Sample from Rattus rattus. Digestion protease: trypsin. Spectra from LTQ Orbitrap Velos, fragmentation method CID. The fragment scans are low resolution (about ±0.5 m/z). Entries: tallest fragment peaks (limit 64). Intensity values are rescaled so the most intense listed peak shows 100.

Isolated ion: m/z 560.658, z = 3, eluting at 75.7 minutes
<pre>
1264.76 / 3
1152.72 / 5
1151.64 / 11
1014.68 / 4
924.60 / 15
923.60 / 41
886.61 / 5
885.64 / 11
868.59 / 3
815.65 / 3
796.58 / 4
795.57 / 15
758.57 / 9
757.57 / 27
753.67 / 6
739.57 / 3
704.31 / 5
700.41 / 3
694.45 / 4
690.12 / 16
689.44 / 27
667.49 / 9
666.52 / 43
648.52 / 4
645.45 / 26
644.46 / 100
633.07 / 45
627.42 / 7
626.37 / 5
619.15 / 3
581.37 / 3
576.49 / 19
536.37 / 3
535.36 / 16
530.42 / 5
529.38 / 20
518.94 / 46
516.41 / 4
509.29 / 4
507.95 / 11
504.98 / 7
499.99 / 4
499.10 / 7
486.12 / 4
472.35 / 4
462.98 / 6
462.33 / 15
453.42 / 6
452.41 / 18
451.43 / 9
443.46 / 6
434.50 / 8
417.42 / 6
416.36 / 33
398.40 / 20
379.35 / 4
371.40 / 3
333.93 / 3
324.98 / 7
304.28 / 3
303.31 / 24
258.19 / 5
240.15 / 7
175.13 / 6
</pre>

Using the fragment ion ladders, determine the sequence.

Given a precursor m/z of 560.658 and a charge of 3+, the neutral mass equals 1678.952 Da.

Starting from water plus a proton (19.018), the y series reads from the C-terminus:
y1 175.13: +156.11 = R
y2 303.31: +128.18 = Q
y3 416.36: +113.05 = L/I
y4 529.38: +113.02 = L/I
y5 644.46: +115.08 = D
y6 757.57: +113.11 = L/I
y7 885.64: +128.07 = Q
y8 1014.68: +129.04 = E
The gap from the last y ion to the whole peptide (MH+) is 665.28, which corresponds to an open gap

Starting from a proton (1.007), the b series reads from the N-terminus:
b1 452.41: +451.40 = F with the terminal +304.21
b3 666.52: +214.11 = possibly D + V, or L/I + T
b4 795.57: +129.05 = E
b5 923.60: +128.03 = Q
b7 1151.64: +228.04 = possibly D + L/I, or E + V, or M + P, or N + N
b8 1264.76: +113.12 = L/I
From the final b ion to the whole peptide (MH+ minus water): 397.19 = an open gap

These steps get as far as (+304.21)-F<214.11>EQLDLLQR, leaving the gaps open. Any L could be I.

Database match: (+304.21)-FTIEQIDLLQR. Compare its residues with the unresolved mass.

- TI: calculated 214.132, observed 214.11
Peptide mass: 1678.956 Da (calculated).

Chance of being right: 0.99
Identified fragments:
175.13,y1
303.31,y2
379.35,y6^2+
398.40,y3-18 or b4^2+
416.36,y3
417.42,y3 isotope
443.46,y7^2+
452.41,b1
462.33,b5^2+
507.95,y8^2+
518.94,b6^2+
529.38,y4
530.42,y4 isotope
535.36,b2-18
536.37,b2-18 isotope
576.49,b7^2+
627.42,y5-17
633.07,b8^2+
644.46,y5
645.45,y5 isotope
648.52,b3-18
666.52,b3
667.49,b3 isotope
689.44,b9^2+
739.57,y6-18
753.67,b10^2+
757.57,y6
758.57,y6 isotope
795.57,b4
796.58,b4 isotope
868.59,y7-17
885.64,y7
886.61,y7 isotope
923.60,b5
924.60,b5 isotope
1014.68,y8
1151.64,b7
1152.72,b7 isotope
1264.76,b8